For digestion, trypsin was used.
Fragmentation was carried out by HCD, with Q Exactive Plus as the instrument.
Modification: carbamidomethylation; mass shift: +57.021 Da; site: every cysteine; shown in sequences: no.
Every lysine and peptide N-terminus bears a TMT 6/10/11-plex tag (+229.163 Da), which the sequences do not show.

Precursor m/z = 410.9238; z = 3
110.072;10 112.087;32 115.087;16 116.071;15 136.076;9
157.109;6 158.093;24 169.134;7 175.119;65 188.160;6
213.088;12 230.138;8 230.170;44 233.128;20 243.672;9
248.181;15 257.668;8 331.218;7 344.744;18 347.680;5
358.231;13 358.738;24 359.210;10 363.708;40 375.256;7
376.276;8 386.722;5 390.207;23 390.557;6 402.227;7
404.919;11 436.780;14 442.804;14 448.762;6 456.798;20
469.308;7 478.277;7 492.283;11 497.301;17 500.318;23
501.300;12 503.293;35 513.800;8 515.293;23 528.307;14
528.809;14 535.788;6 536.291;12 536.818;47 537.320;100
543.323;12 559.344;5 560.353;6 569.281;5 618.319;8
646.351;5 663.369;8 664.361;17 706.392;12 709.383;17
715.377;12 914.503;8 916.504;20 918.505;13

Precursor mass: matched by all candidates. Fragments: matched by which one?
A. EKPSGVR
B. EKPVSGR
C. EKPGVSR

Candidate B. Compare the matched b and y ions: 5 for A, 7 for B and 5 for C.

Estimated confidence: fairly confident
Fragment assignments: y1 175.119 | y5 515.293 | y6^2 436.780 | b1 359.210 | b2^2 358.738 | b4^2 456.798 | b5^2 500.318 | y1-18 157.109 | y1-17 158.093 | a1 331.218 | parent-18^3 404.919 | imm R-17 112.087 | intact tag 230.170
Apparently also in the isolation window: QRPDLGSAR (3+), giving y4 390.207 | y5 503.293 | y6 618.319 | y7 715.377